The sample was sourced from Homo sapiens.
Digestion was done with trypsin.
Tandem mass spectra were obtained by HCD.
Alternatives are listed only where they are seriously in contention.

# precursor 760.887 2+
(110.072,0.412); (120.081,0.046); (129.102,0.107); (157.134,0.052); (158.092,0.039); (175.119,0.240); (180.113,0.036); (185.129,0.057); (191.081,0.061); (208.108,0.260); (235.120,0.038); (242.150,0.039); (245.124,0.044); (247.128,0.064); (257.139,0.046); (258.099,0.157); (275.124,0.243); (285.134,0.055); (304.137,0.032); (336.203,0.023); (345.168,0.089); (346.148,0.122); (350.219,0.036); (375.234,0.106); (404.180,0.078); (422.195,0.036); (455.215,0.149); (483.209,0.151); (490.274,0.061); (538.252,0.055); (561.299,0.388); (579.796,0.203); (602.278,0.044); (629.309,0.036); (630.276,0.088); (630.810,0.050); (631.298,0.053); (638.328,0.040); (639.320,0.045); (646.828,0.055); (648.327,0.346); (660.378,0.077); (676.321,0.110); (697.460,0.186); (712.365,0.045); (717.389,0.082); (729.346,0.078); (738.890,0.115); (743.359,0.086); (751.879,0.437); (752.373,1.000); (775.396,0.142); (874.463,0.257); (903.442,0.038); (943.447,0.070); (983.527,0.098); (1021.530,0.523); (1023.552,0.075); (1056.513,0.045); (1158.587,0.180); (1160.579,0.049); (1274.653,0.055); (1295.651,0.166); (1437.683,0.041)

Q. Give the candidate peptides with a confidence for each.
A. QPHHFVVDGELSR
Confidence: 0.99

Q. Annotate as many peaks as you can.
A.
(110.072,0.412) imm. H; (120.081,0.046) imm. F; (129.102,0.107) unassigned; (157.134,0.052) unassigned; (158.092,0.039) y1-NH3; (175.119,0.240) y1; (180.113,0.036) unassigned; (185.129,0.057) unassigned; (191.081,0.061) unassigned; (208.108,0.260) b2-H2O; (235.120,0.038) int. PH; (242.150,0.039) unassigned; (245.124,0.044) y2-NH3; (247.128,0.064) int. HH-CO; (257.139,0.046) int. HF-CO; (258.099,0.157) unassigned; (275.124,0.243) int. HH; (285.134,0.055) int. HF; (304.137,0.032) unassigned; (336.203,0.023) unassigned; (345.168,0.089) b3-H2O; (346.148,0.122) b3-NH3; (350.219,0.036) unassigned; (375.234,0.106) y3; (404.180,0.078) unassigned; (422.195,0.036) int. HHF; (455.215,0.149) unassigned; (483.209,0.151) b4-NH3; (490.274,0.061) unassigned; (538.252,0.055) unassigned; (561.299,0.388) y5; (579.796,0.203) y10^2; (602.278,0.044) unassigned; (629.309,0.036) unassigned; (630.276,0.088) b5-NH3; (630.810,0.050) unassigned; (631.298,0.053) unassigned; (638.328,0.040) unassigned; (639.320,0.045) y11-H2O^2; (646.828,0.055) unassigned; (648.327,0.346) y11^2; (660.378,0.077) unassigned; (676.321,0.110) y6; (697.460,0.186) unassigned; (712.365,0.045) unassigned; (717.389,0.082) unassigned; (729.346,0.078) b6-NH3; (738.890,0.115) unassigned; (743.359,0.086) unassigned; (751.879,0.437) precursor-H2O^2; (752.373,1.000) precursor-NH3^2; (775.396,0.142) y7; (874.463,0.257) y8; (903.442,0.038) unassigned; (943.447,0.070) b8-NH3; (983.527,0.098) unassigned; (1021.530,0.523) y9; (1023.552,0.075) unassigned; (1056.513,0.045) unassigned; (1158.587,0.180) y10; (1160.579,0.049) unassigned; (1274.653,0.055) unassigned; (1295.651,0.166) y11; (1437.683,0.041) unassigned

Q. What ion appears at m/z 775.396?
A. The m/z 775.396 peak is y7, meaning the last 7 residues (VDGELSR), charge 1+.

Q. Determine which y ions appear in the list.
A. y1, y3, y5, y6, y7, y8, y9, y10 and y11.